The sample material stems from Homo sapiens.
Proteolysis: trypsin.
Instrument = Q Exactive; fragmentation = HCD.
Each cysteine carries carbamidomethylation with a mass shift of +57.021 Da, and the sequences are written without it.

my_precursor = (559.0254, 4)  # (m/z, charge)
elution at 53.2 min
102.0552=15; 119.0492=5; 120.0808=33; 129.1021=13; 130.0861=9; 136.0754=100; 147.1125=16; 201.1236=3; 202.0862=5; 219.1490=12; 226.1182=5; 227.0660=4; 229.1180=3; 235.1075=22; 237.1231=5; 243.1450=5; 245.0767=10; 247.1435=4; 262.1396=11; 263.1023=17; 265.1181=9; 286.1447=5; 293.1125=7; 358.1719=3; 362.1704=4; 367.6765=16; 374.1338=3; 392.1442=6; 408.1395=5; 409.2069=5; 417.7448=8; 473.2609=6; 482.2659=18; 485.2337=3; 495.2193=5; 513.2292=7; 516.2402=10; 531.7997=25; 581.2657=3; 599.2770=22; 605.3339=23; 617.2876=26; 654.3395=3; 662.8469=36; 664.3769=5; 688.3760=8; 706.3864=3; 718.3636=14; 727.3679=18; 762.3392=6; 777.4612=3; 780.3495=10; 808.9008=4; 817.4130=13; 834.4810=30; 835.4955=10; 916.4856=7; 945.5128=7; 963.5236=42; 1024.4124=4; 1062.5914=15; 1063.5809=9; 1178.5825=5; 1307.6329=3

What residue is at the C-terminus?
That is lysine (K).

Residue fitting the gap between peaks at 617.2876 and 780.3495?
The residue matching the gap of 163.0619 is tyrosine (Y), residue mass 163.0633.

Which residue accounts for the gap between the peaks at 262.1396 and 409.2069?
Subtraction gives 147.0673, which matches the residue mass of phenylalanine (F) (147.0684).

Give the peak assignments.
mz,ion
147.1125,y1
262.1396,y2
409.2069,y3
664.3769,y5
777.4612,y6
834.4810,y7
417.7448,y7^2
963.5236,y8
482.2659,y8^2
1062.5914,y9
531.7997,y9^2
605.3339,y10^2
662.8469,y11^2
727.3679,y12^2
808.9008,y13^2
243.1450,b2
358.1719,b3
516.2402,b5
617.2876,b6
780.3495,b7
1024.4124,b9
129.1021,y1-H2O
130.0861,y1-NH3
945.5128,y8-H2O
473.2609,y8-H2O^2
654.3395,y11-NH3^2
718.3636,y12-H2O^2
226.1182,b2-NH3
599.2770,b6-H2O
762.3392,b7-H2O
201.1236,int VE-CO
219.1490,int FV-CO
227.0660,int ED-H2O
229.1180,int VE
235.1075,int DF-CO
237.1231,int TY-CO
245.0767,int ED
247.1435,int FV
263.1023,int DF
265.1181,int TY
293.1125,int YE
362.1704,int DFV
374.1338,int EDF-H2O
392.1442,int EDF
408.1395,int YED
102.0552,imm E
120.0808,imm F
136.0754,imm Y

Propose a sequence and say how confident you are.
NKDTGTYEDFVEGLRVFDK
Estimated probability: 99%